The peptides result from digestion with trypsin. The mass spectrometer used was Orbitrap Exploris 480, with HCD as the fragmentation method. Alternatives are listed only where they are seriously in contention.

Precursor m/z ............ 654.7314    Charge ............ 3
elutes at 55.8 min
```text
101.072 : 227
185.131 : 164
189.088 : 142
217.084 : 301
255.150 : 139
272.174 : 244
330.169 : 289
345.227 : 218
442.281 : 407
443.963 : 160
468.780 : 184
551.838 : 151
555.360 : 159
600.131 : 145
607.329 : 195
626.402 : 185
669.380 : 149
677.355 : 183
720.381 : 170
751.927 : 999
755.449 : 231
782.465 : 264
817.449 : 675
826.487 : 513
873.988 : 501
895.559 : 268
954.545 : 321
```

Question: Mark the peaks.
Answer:
ion	m/z
y2 +PR	272.174
y4 +GI	442.281
y5 +L	555.360
y6 +A	626.402
y7 +E	755.449
y8 +A	826.487
y9 +Q	954.545
b2 +LA	185.131
b6	669.380
b7 +L	782.465
b8 +L	895.559
y2-NH3	255.150
Imm-Q	101.072

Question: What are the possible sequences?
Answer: LAIIEELLIQAEALGIPR
Reliability: 0.99

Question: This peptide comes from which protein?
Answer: Methionine synthase (C3Y92_10120, A0A4V0YQU9, Solidesulfovibrio carbinolicus), residues 453 to 470.

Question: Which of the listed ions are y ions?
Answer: y2, y4, y5, y6, y7, y8 and y9.

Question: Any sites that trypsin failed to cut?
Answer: Missed cleavages: none.